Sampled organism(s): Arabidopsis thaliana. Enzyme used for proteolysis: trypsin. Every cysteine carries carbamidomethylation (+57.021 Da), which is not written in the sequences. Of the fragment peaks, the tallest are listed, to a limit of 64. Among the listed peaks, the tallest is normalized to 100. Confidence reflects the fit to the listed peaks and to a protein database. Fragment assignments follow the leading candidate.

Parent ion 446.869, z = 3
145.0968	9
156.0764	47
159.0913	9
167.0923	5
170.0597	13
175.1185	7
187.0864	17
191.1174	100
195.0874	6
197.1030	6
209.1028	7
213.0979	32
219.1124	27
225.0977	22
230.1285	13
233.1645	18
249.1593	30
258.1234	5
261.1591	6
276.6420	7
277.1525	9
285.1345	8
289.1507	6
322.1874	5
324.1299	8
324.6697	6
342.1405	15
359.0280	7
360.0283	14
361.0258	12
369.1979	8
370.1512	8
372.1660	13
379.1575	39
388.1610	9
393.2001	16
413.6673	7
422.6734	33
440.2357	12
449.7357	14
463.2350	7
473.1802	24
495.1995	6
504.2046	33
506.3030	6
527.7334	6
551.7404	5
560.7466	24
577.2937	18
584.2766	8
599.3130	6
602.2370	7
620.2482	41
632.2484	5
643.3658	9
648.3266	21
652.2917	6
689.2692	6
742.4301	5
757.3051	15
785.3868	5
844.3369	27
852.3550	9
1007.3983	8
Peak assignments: {"156.08": "y1", "191.12": "a2", "195.09": "y2-H2O", "197.10": "SH-CO internal", "213.10": "y2", "219.11": "b2", "225.10": "SH internal", "233.16": "FL-CO internal", "249.16": "LY-CO internal", "261.16": "FL internal", "277.15": "LY internal", "285.13": "HF internal", "324.13": "y3-H2O", "342.14": "y3", "370.15": "y6-H2O++", "372.17": "SHF internal", "379.16": "y6++", "388.16": "YSH internal", "413.67": "y7-H2O++", "422.67": "y7++", "473.18": "y4", "495.20": "y8-H2O++", "504.20": "y8++", "551.74": "y9-H2O++", "560.75": "y9++", "602.24": "y5-H2O", "620.25": "y5", "757.31": "y6", "844.34": "y7", "1007.40": "y8"}
Candidates, best first:
1. AFLYSHFMEGH (prob. 0.99)
PTMs: none | Calculated mass: 1337.5863 Da | Cleavages seen: 9 of 10 | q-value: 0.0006 | Measured neutral mass: 1337.585 Da | Cleavage: one end was not made by the enzyme